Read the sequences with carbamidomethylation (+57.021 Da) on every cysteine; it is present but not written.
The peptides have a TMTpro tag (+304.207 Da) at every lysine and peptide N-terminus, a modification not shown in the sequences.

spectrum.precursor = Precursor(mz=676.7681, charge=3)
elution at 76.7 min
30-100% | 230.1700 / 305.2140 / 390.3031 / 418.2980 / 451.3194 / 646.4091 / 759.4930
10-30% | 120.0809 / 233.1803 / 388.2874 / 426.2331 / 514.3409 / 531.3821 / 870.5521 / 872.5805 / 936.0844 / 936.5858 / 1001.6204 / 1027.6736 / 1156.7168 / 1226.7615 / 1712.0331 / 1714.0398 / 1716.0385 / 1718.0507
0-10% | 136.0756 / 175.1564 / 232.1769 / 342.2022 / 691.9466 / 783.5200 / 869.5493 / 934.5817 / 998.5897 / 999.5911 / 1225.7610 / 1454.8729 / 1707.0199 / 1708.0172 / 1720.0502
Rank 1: ILDLIESGKK [near certain]
Calculated mass: 2027.2812 Da
Precursor mass error: +0.6 ppm
Intensity explained: 60%
Backbone bonds with an ion: 7 of 9
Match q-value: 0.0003
Fragment annotation: 451.3194 is y1, 1027.6736 is y4, 514.3409 is y4(2+), 1156.7168 is y5, 691.9466 is y7(2+), 418.2980 is b1, 531.3821 is b2, 646.4091 is b3, 759.4930 is b4, 872.5805 is b5, 1001.6204 is b6, 390.3031 is a1, 342.2022 is int. LDL, 305.2140 is whole tag

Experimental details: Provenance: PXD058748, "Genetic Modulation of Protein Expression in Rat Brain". Organism: Rattus norvegicus. Conditions of this sample: material: whole brain. Proteolytic enzyme: trypsin. Note that the data were acquired on Orbitrap Fusion with HCD fragmentation.